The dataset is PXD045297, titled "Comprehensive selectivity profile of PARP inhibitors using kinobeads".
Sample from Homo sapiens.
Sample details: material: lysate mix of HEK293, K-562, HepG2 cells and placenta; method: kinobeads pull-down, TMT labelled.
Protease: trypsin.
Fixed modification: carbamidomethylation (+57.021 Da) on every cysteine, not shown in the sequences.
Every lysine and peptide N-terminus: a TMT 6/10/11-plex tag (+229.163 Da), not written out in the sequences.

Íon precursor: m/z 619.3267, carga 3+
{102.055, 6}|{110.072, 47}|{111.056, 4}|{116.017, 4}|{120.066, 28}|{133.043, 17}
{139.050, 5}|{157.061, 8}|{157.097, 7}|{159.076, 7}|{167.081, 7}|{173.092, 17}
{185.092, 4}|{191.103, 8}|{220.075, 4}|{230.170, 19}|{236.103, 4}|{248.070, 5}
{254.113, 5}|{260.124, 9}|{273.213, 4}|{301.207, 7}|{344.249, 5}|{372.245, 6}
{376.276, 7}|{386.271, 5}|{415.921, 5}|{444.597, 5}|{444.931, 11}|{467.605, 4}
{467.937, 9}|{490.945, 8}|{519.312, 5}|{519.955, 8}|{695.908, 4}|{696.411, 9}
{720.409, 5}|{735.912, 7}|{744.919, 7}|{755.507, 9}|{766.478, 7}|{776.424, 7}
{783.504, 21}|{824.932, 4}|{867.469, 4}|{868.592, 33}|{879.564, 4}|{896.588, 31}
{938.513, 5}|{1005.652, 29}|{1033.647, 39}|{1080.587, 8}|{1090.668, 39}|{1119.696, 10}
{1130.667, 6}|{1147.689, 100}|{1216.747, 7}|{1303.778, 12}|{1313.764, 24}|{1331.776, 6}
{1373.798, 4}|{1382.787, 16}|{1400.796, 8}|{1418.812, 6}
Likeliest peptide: RVLGQLHGGPSSCSAT
Estimated probability: 0.99
PTMs: only the fixed ones
Elemental formula: C74[13C]4H131N24[15N]O25S
Calculated monoisotopic mass: 1854.9573 Da
Mass error: +0.5 ppm
Share of listed intensity explained: 75%
Bond coverage: 10 of 15
Stretches of unproven order: V2-Q5, P10-S11, C13-S14
Assigned peaks: 1147.689 b9+ | 110.072 Imm-H | 1033.647 b7+ | 1090.668 b8+ | 868.592 a6+ | 896.588 b6+ | 1005.652 a7+ | 120.066 y1+ | 1313.764 b11-H2O+ | 783.504 b5+ | 230.170 intact tag | 133.043 Imm-C(cam) | 173.092 y2-H2O+ | 1303.778 a11+ | 1119.696 a9+ | 260.124 y3-H2O+ | 755.507 a5+ | 1400.796 b12-H2O+ | 191.103 y2+ | 159.076 internal SA | 157.097 internal PS-CO | 766.478 b5-NH3+ | 167.081 internal PS-H2O | 102.055 y1-H2O+ | 1418.812 b12+ | 1130.667 b9-NH3+ | 1331.776 b11+ | 248.070 internal SC | 386.271 b1+ | 185.092 internal PS | 824.932 b14-NH3++ | 879.564 b6-NH3+ | 220.075 internal SC-CO